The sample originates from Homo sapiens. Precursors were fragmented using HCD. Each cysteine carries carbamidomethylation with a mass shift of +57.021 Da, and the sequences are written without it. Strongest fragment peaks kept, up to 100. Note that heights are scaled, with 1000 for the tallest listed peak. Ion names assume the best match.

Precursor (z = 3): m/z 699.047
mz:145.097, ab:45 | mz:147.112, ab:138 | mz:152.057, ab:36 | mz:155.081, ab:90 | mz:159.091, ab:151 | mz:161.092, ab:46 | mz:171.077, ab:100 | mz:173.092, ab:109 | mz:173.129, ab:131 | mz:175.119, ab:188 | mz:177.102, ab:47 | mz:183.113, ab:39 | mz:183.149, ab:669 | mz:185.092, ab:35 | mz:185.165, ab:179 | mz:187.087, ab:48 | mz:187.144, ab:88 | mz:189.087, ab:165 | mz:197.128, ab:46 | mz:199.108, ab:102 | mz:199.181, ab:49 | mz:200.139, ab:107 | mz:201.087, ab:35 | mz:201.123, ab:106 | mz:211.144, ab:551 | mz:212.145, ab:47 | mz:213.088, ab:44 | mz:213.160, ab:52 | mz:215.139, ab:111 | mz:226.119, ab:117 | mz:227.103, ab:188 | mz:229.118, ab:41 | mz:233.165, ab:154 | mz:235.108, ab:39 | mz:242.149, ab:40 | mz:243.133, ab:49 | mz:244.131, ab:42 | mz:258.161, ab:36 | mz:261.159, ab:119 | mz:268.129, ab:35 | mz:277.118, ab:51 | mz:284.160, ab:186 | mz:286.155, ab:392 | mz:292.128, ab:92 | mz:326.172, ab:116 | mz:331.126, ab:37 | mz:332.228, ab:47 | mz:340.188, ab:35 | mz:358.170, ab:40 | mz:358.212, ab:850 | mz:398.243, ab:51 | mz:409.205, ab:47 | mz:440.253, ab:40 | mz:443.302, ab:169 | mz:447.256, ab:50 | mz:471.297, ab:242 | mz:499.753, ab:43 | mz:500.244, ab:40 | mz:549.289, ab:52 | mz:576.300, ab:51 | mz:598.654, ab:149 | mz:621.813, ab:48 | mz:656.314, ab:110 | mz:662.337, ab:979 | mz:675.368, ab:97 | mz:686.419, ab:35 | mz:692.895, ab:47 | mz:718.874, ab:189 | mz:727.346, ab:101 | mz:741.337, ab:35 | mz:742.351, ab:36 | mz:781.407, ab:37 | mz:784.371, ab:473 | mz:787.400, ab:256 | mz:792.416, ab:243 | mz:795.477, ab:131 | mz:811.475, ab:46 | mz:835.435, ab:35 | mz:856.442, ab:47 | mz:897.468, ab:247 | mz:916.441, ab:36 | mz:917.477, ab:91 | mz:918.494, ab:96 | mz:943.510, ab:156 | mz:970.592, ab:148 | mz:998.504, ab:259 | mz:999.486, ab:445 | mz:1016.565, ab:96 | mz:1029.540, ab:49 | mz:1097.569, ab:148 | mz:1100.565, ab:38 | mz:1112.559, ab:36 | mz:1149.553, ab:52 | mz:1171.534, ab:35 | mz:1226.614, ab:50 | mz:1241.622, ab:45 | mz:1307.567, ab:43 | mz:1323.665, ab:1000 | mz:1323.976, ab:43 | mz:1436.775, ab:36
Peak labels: 175.12 = y1 | 656.31 = y5 | 727.35 = y6 | 784.37 = y7 | 897.47 = y8 | 998.50 = y9 | 499.75 = y9++ | 1097.57 = y10 | 549.29 = y10++ | 1226.61 = y11 | 1323.67 = y12 | 662.34 = y12++ | 1436.78 = y13 | 718.87 = y13++ | 792.42 = y14++ | 598.65 = y16+++ | 189.09 = b2 | 171.08 = b2-H2O | 284.16 = b3-H2O | 161.09 = a2 | 242.15 = IGA internal | 326.17 = PEV internal | 340.19 = LPE internal | 358.21 = PIF internal | 471.30 = IPIF internal
Proposed peptide: TSIPIFLPEVTIGAHQTDR [99%]
Molecular formula: C94H151N25O29
Cleavages seen: 13 of 18
Protein: NADH dehydrogenase [ubiquinone] 1 alpha subcomplex subunit 10, mitochondrial (NDUFA10, O95299)
Position in protein: 308-326
Taxon: Homo sapiens
Neutral mass: 2094.119 Da